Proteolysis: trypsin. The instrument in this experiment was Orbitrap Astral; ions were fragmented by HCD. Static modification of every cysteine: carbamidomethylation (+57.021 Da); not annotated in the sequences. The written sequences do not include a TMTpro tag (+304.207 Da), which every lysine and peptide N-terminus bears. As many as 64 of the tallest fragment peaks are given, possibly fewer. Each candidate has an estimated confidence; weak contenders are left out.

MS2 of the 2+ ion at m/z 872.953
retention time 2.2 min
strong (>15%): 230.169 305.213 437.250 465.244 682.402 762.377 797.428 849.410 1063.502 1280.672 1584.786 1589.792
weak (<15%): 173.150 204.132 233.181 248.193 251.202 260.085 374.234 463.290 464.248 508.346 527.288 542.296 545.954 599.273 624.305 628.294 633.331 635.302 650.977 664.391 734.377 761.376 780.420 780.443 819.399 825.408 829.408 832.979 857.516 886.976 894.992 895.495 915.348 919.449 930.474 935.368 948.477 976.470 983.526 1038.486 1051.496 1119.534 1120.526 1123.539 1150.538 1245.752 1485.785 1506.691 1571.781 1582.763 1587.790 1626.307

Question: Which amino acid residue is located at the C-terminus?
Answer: Lysine, K.

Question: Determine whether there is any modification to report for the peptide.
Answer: No, none.

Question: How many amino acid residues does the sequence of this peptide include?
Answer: The peptide has 11 residues.

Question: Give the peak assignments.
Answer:
508.35  y2 +GK
682.40  y4 +SS
797.43  y5 +D
983.53  y7 +SV
1280.67  y10 +PAE
465.24  b1 +C
633.33  b3 +PA
762.38  b4 +E
849.41  b5 +S
948.48  b6 +V
1063.50  b7 +D
1150.54  b8 +S
664.39  y4-H2O
780.42  y5-NH3
930.47  b6-H2O
437.25  a1
734.38  a4
305.21  whole tag

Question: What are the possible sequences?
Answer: CPAESVDSSGK
Certainty: 99%
Not ruled out: none

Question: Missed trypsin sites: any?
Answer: None.

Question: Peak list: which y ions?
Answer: y2, y4, y5, y7 and y10.

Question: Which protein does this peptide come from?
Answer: Ankycorbin (RAI14, Q9P0K7), residues 110 to 120.